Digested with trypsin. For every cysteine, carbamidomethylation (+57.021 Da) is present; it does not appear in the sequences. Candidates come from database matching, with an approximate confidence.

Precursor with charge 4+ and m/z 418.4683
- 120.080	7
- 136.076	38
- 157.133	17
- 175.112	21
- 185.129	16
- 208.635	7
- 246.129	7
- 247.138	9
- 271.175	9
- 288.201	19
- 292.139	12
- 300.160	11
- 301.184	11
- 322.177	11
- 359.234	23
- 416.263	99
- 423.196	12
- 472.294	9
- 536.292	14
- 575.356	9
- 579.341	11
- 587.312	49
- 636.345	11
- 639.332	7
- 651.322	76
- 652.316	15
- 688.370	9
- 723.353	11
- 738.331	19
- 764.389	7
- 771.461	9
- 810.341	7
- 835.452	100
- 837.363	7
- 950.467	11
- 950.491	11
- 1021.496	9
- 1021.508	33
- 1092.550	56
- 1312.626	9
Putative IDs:
* ALVHERDEAAYGALR, 99%
PTMs: none; Molecular formula: C72H115N23O23; Calculated monoisotopic mass: 1669.8536 Da; Precursor error: -5.7 ppm; Backbone bonds with an ion: 7 of 14; Precursor neutral mass: 1669.844 Da
Ions assigned:
imm. Y: 136.076
a2: 157.133
b2: 185.129
y4++: 208.635
y2-NH3: 271.175
y2: 288.201
y3: 359.234
y4: 416.263
b8: 950.467
b9: 1021.508
b10: 1092.550
b12: 1312.626